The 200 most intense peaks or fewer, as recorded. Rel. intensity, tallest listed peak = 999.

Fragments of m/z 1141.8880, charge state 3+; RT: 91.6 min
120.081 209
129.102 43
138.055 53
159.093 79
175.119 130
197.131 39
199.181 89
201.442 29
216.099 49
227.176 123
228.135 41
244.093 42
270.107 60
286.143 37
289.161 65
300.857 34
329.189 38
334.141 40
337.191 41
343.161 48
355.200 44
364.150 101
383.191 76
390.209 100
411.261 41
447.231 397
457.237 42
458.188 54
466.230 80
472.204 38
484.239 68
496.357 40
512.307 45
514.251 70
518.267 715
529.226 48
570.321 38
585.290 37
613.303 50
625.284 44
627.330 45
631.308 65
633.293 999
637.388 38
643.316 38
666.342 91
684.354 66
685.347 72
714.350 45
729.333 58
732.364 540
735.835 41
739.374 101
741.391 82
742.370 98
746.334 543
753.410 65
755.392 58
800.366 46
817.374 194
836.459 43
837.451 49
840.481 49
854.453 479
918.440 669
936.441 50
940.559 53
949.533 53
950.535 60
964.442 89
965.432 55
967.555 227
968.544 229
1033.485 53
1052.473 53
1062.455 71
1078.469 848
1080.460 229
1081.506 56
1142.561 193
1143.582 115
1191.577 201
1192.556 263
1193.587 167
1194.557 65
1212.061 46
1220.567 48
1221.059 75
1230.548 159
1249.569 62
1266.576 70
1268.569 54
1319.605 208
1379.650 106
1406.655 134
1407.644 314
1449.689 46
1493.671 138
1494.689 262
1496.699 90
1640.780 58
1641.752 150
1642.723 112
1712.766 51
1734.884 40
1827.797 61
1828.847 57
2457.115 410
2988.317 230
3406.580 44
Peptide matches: {"ILVQDDLGLPN(+0.98)GLTFDAFSSQLC(+57.02)WVDAGTNR": 0.35, "ILVQDDLGLPNGLTFDAFSSQ(+0.98)LC(+57.02)WVDAGTNR": 0.15}
Marked peaks, assuming the first: y6 (633.293), y9 (1078.469), y5 (518.267), y8 (918.440), y7 (732.364), b8 (854.453), y22 (2457.115), y4 (447.231), b9 (967.555), Imm-F (120.081), y11 (1319.605), y13 (1493.671), y12 (1406.655), y1 (175.119), b2 (227.176), internal TFD (364.150), y3 (390.209), b6-H2O (666.342), a2 (199.181), Imm-W (159.093), internal GLPN(+0.98) (383.191), internal PN(+0.98)GLT (484.239), b6 (684.354), internal PN(+0.98)GLTF (631.308), y2 (289.161), internal PN(+0.98)G (270.107), b9-H2O 13C (950.535), internal VQDD (458.188), b9-H2O (949.533), internal SQ (216.099), internal VQD (343.161), y7-H2O (714.350), b8-H2O (836.459), internal QD (244.093), internal VQ (228.135), internal FDA (334.141), internal QDDL (472.204)

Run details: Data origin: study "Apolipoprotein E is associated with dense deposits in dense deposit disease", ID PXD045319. The sample was sourced from Homo sapiens. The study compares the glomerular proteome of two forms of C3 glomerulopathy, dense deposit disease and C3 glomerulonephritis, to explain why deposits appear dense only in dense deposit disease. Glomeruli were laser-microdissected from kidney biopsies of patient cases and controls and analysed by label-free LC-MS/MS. Recorded for this sample: material: laser-microdissected glomeruli (FFPE kidney biopsy). Digest: trypsin.